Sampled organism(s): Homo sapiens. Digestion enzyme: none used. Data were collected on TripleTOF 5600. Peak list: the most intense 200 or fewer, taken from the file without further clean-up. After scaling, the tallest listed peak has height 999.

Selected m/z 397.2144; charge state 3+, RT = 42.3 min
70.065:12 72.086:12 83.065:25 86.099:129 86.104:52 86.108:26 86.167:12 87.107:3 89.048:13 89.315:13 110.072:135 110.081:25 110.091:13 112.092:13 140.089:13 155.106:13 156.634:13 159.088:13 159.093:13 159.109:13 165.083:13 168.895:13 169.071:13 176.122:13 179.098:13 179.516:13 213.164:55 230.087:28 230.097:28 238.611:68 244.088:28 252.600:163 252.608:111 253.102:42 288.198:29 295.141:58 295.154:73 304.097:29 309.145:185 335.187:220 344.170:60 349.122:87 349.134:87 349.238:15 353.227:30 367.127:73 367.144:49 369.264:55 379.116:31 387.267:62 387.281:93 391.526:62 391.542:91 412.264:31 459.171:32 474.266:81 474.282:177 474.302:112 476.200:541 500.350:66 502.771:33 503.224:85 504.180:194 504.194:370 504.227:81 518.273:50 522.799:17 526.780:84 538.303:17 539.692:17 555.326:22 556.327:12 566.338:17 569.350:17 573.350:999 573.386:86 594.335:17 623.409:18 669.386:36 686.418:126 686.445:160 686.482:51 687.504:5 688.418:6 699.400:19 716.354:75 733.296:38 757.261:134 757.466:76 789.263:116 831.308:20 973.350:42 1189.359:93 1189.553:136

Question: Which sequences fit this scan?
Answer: HDNHIVIRW - 0.95

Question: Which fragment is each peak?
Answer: 474.282 = y(3), 573.350 = y(4), 686.445 = y(5), 526.780 = y(8)^2+, 504.194 = b(4), 252.600 = b(4)^2+, 309.145 = b(5)^2+, 716.354 = b(6), 344.170 = y(2)-NH3, 518.273 = y(8)-NH3^2+, 349.122 = b(3)-H2O, 244.088 = b(4)-NH3^2+, 476.200 = a(4), 391.542 = p-NH3^3+, 86.099 = immonium L/I, 110.072 = immonium H, 159.093 = immonium W, 253.102 = b(4)^2+ isotope

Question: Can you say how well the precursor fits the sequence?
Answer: Theoretical m/z 397.2124; mass error +5.2 ppm.

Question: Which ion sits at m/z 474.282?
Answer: The annotation at m/z 474.282 is y(3), which stands for the last 3 residues (IRW), charge 1+.

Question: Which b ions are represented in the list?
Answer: b4, b5 and b6.